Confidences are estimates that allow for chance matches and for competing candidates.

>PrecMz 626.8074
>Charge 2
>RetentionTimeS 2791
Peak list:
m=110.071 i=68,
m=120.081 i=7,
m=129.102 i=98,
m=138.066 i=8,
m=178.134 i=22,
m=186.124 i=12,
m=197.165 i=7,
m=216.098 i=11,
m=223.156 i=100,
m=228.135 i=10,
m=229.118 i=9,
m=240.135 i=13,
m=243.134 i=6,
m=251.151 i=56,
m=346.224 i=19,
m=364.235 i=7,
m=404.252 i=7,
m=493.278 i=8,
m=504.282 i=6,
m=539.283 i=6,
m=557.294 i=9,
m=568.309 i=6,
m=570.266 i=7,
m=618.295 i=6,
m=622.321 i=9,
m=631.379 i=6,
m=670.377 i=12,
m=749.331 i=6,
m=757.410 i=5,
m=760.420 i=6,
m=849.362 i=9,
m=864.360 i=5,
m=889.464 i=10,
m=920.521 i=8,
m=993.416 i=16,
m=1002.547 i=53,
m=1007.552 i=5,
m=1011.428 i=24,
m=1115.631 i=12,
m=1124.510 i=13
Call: KLFDDDDSGKI
Estimated confidence: 90%
Mods: none | Chemical formula: C54H85N13O21 | Mass error: +1.6 ppm | Matched intensity: 14% | Backbone bonds with an ion: 6 of 10 | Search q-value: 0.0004 | Species: Homo sapiens | Order taken from the database: S8-G9, K10-I11
Interpreted peaks:
- imm(F), 120.081
- y4, 404.252
- b4, 504.282
- precursor-NH3++, 618.295
- y7, 749.331
- b7, 849.362
- y8, 864.360
- b9, 993.416
- y9, 1011.428
- y10, 1124.510
Looks chimeric with: HILEEKGLSQV [z=2] - b2 251.151, b3 364.235, b4 493.278, b5 622.321, y6 631.379, y7 760.420, y8 889.464, b8 920.521, y9 1002.547, b9 1007.552, y10 1115.631

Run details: Sample source (organism): Homo sapiens. Sample conditions: run type: fraction series; strain: SK-N-MC expressing HLA-A*02:01; material: cells; health: Ewing sarcoma; treatment: interferon gamma; dose: 100 IU/mL; time: 24 h; extract: HLA class I peptides (bb7.2 immunoprecipitation); fraction: 7. The workflow contained no protease digestion step. Recorded with HCD fragmentation (instrument: Orbitrap Fusion).